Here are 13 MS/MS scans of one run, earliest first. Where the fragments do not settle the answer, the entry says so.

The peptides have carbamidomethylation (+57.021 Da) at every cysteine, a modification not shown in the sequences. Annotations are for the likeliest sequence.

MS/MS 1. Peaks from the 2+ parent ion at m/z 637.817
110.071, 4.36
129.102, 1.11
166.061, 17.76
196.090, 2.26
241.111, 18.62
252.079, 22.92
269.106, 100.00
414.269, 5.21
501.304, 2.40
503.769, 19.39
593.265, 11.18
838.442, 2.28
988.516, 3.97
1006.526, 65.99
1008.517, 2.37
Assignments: imm H at 110.071 | y1-H2O at 129.102 | a2 at 241.111 | b2 at 269.106 | y4 at 414.269 | y5 at 501.304 | y10++ at 503.769 | PAAEHS internal at 593.265 | y8 at 838.442 | y10-H2O at 988.516 | y10 at 1006.526
ID: MHPAAEHSPLGK 90%
Mods: none
Theoretical neutral mass: 1273.6237 Da
Organism: Pseudomonas putida

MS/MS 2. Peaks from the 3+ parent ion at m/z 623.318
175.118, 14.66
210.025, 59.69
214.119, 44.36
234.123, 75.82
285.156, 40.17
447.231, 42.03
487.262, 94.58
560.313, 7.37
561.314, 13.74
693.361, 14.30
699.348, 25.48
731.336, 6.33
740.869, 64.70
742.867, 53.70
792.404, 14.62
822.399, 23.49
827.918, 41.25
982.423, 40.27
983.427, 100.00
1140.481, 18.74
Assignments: y1 at 175.118 | b2 at 214.119 | b3 at 285.156 | y4 at 487.262 | y12++ at 699.348 | y13++ at 742.867 | y14++ at 792.404 | y15++ at 827.918
ID: VNAVSPGWIDARDPSQR 90%
Mods: none
Theoretical neutral mass: 1866.9337 Da
Organism: Pseudomonas putida

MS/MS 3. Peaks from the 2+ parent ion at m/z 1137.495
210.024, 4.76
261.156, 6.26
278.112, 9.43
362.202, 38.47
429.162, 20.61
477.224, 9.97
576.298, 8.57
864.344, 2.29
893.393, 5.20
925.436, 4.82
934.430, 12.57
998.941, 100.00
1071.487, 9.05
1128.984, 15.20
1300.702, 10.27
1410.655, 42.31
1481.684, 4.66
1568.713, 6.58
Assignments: y3 at 261.156 | b2 at 278.112 | y4 at 362.202 | PDTD internal at 429.162 | y5 at 477.224 | y6 at 576.298 | b8 at 864.344 | y9 at 925.436 | y19++ at 998.941 | b10-H2O at 1071.487 | precursor-NH3++ at 1128.984 | y13 at 1410.655 | y14 at 1481.684 | y15 at 1568.713
ID: YNPDTDSAPKMESFDVDTGGK 90%
Mods: none
Theoretical neutral mass: 2272.9794 Da
Organism: Pseudomonas putida

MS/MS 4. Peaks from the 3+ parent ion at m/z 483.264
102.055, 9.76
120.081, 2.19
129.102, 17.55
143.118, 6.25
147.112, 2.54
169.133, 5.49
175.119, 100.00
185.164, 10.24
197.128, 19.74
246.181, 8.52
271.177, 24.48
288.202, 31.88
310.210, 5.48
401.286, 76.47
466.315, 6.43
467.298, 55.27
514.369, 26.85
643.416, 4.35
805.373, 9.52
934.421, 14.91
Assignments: imm E at 102.055 | imm F at 120.081 | y1 at 175.119 | y2-NH3 at 271.177 | y2 at 288.202 | y3 at 401.286 | y4 at 514.369 | y5 at 643.416 | b7 at 805.373 | b8 at 934.421
ID: KFLEDGDEIILR 90%
Mods: none
Theoretical neutral mass: 1446.7718 Da
Organism: Pseudomonas putida

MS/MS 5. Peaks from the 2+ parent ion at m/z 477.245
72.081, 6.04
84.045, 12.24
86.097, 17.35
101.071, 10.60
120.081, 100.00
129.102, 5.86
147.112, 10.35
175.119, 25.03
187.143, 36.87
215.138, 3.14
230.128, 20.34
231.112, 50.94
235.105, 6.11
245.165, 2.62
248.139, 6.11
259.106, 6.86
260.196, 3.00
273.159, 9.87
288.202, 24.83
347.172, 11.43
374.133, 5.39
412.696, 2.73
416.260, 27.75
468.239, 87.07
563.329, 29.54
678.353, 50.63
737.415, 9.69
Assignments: imm Q-NH3 at 84.045 | imm L/I at 86.097 | a1 at 101.071 | imm F at 120.081 | y1 at 175.119 | a2 at 248.139 | b2-NH3 at 259.106 | y2 at 288.202 | b3-NH3 at 374.133 | y3 at 416.260 | precursor-H2O++ at 468.239 | y4 at 563.329 | y5 at 678.353
ID: QFDFQLR 98%
Mods: none
Theoretical neutral mass: 952.4767 Da
Organism: Pseudomonas putida

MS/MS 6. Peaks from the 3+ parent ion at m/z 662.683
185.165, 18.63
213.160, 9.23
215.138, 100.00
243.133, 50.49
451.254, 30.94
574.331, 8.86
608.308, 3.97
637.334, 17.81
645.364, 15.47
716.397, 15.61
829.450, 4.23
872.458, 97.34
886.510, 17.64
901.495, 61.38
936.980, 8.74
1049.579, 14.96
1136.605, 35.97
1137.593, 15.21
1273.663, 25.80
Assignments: LV-CO internal at 185.165 | LV internal at 213.160 | a2 at 215.138 | b2 at 243.133 | y5 at 574.331 | y12++ at 637.334 | y6 at 645.364 | y7 at 716.397 | y18++ at 872.458 | y9 at 886.510 | y19++ at 936.980 | y10 at 1049.579 | y11 at 1136.605 | y12 at 1273.663
ID: LESGGGLVHSYGLAASQLAR 90%
Mods: none
Theoretical neutral mass: 1985.0330 Da
Organism: Pseudomonas putida

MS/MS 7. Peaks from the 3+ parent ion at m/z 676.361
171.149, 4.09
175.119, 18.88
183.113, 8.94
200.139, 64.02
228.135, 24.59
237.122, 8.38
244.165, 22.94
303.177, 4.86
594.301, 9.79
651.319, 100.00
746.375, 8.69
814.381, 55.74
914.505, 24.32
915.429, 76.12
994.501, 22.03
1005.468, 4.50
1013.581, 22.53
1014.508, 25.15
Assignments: y1 at 175.119 | a2 at 200.139 | b2 at 228.135 | y5 at 594.301 | y6 at 651.319 | y7 at 814.381 | b8 at 914.505 | y8 at 915.429 | b9 at 1013.581 | y9 at 1014.508
ID: NLQGKPLYVVTYGSFANR 90%
Mods: none
Theoretical neutral mass: 2026.0636 Da
Organism: Pseudomonas putida

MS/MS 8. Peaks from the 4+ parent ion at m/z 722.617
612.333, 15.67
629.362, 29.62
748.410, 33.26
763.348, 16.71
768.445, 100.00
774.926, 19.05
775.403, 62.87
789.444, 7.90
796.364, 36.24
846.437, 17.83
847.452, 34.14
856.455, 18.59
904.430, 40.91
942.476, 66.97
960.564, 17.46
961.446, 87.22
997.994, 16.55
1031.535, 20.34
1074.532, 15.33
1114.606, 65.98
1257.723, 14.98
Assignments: b7 at 612.333 | y15++ at 774.926 | b8 at 775.403 | y8 at 789.444 | y16-H2O++ at 847.452 | y16++ at 856.455 | y18++ at 942.476 | y19-NH3++ at 997.994 | y11 at 1114.606
ID: LGVAAEAYTQGDYPVHTPIDGSQIASVK 90%
Mods: none
Theoretical neutral mass: 2886.4400 Da
Organism: Pseudomonas putida

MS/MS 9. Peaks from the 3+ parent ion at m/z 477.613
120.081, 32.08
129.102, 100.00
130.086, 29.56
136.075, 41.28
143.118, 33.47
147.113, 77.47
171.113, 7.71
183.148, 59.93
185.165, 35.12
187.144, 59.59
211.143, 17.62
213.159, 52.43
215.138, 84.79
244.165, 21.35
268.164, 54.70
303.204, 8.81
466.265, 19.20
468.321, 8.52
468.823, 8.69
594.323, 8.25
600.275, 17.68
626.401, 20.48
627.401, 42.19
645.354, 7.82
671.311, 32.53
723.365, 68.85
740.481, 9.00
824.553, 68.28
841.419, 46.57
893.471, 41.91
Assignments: y1-H2O at 129.102 | y1-NH3 at 130.086 | imm Y at 136.075 | y1 at 147.113 | a2 at 187.144 | b2 at 215.138 | PIG internal at 268.164 | y3 at 303.204 | y4 at 466.265 | y5 at 594.323 | y6 at 723.365 | y8 at 893.471
ID: TLIPIGIEQYGVK 50% / TLLPIGIEQYGVK 50%
Leucine and isoleucine cannot be told apart here.

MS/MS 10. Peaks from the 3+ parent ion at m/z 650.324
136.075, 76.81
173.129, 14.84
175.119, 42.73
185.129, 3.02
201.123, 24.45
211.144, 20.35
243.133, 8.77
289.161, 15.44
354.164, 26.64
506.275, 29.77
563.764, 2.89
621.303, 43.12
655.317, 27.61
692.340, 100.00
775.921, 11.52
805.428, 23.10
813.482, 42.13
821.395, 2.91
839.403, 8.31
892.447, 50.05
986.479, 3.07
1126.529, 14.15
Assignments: SL-CO internal at 173.129 | y1 at 175.119 | LA internal at 185.129 | SL internal at 201.123 | y4 at 506.275 | b11-H2O++ at 563.764 | y5 at 621.303 | b6 at 655.317 | y6 at 692.340 | y7 at 805.428 | b8-H2O at 821.395 | b8 at 839.403 | y8 at 892.447 | b9 at 986.479 | b11-H2O at 1126.529
ID: LFGHEAPSFASLADMLSR 99%
Mods: none
Theoretical neutral mass: 1947.9513 Da
Organism: Pseudomonas putida

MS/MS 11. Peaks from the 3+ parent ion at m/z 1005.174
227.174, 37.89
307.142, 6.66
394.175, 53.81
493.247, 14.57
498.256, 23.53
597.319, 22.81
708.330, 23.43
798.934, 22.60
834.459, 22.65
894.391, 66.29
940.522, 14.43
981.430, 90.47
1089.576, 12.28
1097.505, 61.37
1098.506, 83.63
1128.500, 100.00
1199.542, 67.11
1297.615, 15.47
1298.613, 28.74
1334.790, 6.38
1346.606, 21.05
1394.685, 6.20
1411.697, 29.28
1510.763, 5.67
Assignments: b2 at 227.174 | y2 at 307.142 | y3 at 394.175 | y4 at 493.247 | y6 at 708.330 | b15++ at 798.934 | b16++ at 834.459 | y8 at 894.391 | b9 at 940.522 | y9 at 981.430 | y10 at 1128.500 | y11 at 1199.542 | b13 at 1334.790 | y12 at 1346.606
ID: LLVDGQASRPLLAFDAFAFSGESQVSCK 90%
Mods: only the fixed ones
Theoretical neutral mass: 3012.5015 Da
Organism: Pseudomonas putida

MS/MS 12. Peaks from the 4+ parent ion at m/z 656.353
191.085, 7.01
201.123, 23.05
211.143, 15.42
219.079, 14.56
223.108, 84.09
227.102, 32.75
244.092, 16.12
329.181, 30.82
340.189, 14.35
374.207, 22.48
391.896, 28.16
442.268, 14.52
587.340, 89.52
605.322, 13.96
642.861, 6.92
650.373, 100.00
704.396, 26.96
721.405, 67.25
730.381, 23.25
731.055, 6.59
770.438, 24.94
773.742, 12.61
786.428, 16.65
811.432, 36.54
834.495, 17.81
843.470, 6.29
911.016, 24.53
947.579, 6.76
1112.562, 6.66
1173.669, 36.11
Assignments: PI internal at 211.143 | a2 at 223.108 | PE internal at 227.102 | DQ internal at 244.092 | PEL internal at 340.189 | YPI internal at 374.207 | y11+++ at 391.896 | y11++ at 587.340 | y12-NH3++ at 642.861 | y6 at 650.373 | y7 at 721.405 | y8 at 834.495 | y9 at 947.579 | y11 at 1173.669
ID: SYPIYIGEGLLDQPELLAPHIAGR 60%

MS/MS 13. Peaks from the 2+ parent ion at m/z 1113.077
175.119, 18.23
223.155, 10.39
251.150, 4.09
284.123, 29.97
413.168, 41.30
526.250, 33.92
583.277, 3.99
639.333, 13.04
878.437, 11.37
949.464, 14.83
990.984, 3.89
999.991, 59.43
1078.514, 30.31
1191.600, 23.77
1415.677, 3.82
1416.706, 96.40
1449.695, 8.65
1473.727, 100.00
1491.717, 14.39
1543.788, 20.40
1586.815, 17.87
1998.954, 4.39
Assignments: y1 at 175.119 | PAD internal at 284.123 | PADE internal at 413.168 | PADEL internal at 526.250 | b6 at 639.333 | y8 at 878.437 | y9 at 949.464 | y20-H2O++ at 990.984 | y20++ at 999.991 | y10 at 1078.514 | y11 at 1191.600 | y14 at 1416.706 | y15 at 1473.727 | y16 at 1586.815 | y20 at 1998.954
ID: IIPADELGPGALEAGAAEFIDR 90%
Mods: none
Theoretical neutral mass: 2224.1376 Da
Organism: Pseudomonas putida

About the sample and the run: Sample from Pseudomonas putida KT2440. The sample: strain: PaW85 (KT2440 isogenic); material: whole cells; genotype: rluA deletion; medium: M9 glucose + casamino acids; time: mid-log phase. The protease used was trypsin. The measurements were made on LTQ Orbitrap XL.